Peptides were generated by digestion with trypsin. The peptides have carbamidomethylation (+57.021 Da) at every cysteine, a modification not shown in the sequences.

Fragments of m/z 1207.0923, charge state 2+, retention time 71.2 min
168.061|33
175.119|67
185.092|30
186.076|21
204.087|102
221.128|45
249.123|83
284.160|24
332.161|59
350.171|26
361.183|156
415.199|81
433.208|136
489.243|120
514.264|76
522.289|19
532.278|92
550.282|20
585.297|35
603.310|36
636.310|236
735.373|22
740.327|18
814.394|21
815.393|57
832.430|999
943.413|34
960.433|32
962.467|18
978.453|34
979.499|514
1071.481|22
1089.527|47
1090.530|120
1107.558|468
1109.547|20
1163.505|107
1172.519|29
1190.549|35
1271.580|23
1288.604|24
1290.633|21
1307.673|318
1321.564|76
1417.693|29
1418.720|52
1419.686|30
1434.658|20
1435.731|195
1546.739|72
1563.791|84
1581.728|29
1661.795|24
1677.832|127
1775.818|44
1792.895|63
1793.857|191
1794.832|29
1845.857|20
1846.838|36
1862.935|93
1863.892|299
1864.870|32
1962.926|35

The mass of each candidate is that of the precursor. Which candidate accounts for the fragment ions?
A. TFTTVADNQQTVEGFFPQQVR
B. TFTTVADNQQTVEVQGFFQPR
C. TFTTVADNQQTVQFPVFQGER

TFTTVADNQQTVQFPVFQGER, option C. Number of matched b and y ions: 12 for A, 12 for B and 17 for C.

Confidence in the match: high
Ion assignments:
* 832.43 = y7
* 979.50 = y8
* 1107.56 = y9
* 1307.67 = y11
* 1863.89 = y16
* 636.31 = y5
* 1435.73 = y12
* 361.18 = y3
* 433.21 = b4-H2O
* 1677.83 = y14
* 1090.53 = y9-NH3
* 489.24 = y4
* 532.28 = b5-H2O
* 1563.79 = y13
* 249.12 = b2
* 175.12 = y1
* 332.16 = b3-H2O
* 221.13 = a2
* 1775.82 = y15-NH3
* 603.31 = b6-H2O
* 978.45 = b9
* 960.43 = b9-H2O
* 350.17 = b3
* 1661.80 = b15-NH3
* 1288.60 = b12-H2O
* 735.37 = y6
* 1290.63 = y11-NH3
* 550.28 = b5
* 522.29 = a5
* 962.47 = y8-NH3